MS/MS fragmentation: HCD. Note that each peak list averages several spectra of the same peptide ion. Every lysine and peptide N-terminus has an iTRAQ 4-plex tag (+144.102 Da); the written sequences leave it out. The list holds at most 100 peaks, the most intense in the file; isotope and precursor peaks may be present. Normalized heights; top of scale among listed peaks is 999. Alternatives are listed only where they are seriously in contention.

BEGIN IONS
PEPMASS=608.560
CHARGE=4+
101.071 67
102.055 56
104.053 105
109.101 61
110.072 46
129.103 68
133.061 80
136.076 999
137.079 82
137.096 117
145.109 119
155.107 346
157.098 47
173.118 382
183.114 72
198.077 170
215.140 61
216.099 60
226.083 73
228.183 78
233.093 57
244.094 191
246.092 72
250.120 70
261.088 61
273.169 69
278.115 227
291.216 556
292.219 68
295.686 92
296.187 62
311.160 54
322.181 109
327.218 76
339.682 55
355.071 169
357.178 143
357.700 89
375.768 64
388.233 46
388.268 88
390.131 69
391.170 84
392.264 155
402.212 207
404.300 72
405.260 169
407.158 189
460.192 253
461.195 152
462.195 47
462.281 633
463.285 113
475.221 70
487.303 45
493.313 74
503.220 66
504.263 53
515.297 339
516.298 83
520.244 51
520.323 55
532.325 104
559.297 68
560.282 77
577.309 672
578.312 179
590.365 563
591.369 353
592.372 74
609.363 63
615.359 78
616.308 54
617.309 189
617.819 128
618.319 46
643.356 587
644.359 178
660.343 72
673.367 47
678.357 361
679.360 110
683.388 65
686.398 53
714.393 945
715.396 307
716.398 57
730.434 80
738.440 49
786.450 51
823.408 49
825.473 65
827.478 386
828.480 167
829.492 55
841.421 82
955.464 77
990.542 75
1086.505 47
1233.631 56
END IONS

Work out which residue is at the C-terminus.
Residue: lysine (K).

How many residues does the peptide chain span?
Residue count: 18.

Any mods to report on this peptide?
Negative.

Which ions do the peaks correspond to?
291.216 y1; 405.260 y2; 462.281 y3; 273.169 b1; 402.212 b2; 515.297 b3; 643.356 b4; 714.393 b5; 827.478 b6; 990.542 b7; 1233.631 b9; 388.233 y2-NH3; 559.297 y4-NH3; 660.343 y5-NH3; 823.408 y6-NH3; 487.303 a3; 615.359 a4; 686.398 a5; 357.178 int. NEL; 407.158 int. YNE; 520.244 int. IYNE; 101.071 immonium Q; 102.055 immonium E; 104.053 immonium M; 136.076 immonium Y; 145.109 intact tag; 137.079 immonium Y iso1; 292.219 y1 iso1; 463.285 y3 iso1; 516.298 b3 iso1; 644.359 b4 iso1; 715.396 b5 iso1; 716.398 b5 iso2; 828.480 b6 iso1; 829.492 b6 iso2

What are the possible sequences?
1. QELQAIYNELMNYTNGNK, 99%

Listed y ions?
y1, y2 and y3.

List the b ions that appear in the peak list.
b1, b2, b3, b4, b5, b6, b7 and b9.

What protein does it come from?
Merozoite surface protein 9 (MSP9, Q8I5D2), residues 610 to 627.

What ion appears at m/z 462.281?
The ion at m/z 462.281 is y3, corresponding to the last 3 residues (GNK), charge 1+.